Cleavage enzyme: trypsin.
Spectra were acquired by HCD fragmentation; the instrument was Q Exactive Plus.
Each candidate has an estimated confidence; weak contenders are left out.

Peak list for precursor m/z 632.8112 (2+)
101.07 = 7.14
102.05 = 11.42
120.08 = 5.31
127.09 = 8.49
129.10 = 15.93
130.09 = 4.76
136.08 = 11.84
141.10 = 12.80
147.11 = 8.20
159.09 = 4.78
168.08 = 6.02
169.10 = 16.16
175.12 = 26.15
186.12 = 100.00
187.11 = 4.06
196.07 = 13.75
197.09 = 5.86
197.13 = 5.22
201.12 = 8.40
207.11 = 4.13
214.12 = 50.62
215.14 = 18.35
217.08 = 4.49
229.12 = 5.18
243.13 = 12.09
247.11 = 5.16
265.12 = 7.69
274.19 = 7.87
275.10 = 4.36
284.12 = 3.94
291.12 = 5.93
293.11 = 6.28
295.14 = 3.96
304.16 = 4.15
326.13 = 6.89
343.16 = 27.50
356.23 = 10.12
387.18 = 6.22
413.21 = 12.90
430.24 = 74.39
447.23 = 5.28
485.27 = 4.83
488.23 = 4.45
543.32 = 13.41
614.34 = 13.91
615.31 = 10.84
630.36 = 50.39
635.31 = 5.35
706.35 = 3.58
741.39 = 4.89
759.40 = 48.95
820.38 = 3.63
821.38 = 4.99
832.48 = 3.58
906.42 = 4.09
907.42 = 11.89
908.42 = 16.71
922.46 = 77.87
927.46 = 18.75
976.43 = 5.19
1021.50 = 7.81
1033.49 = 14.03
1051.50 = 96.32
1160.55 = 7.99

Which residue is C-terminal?
Arginine, written R.

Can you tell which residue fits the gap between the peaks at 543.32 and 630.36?
Difference 87.04, in line with serine (S) (residue mass 87.03).

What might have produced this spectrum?
NVEYESIPASR
Confidence: confident

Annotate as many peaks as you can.
mz,ion
175.12,y1 +R
430.24,y4 +PAS
543.32,y5 +I
630.36,y6 +S
759.40,y7 +E
922.46,y8 +Y
1051.50,y9 +E
214.12,b2 +NV
343.16,b3 +E
413.21,y4-NH3
741.39,y7-H2O
1033.49,y9-H2O
197.09,b2-NH3
326.13,b3-NH3
186.12,a2
141.10,int PA-CO
169.10,int PA
201.12,int SI
217.08,int ES
229.12,int VE
265.12,int EY-CO
275.10,int EY-H2O
293.11,int EY
102.05,immonium E
136.08,immonium Y

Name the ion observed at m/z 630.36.
The peak at m/z 630.36 comes from y6, that is, the last 6 residues (SIPASR), charge 1+.

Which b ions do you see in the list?
b2 and b3.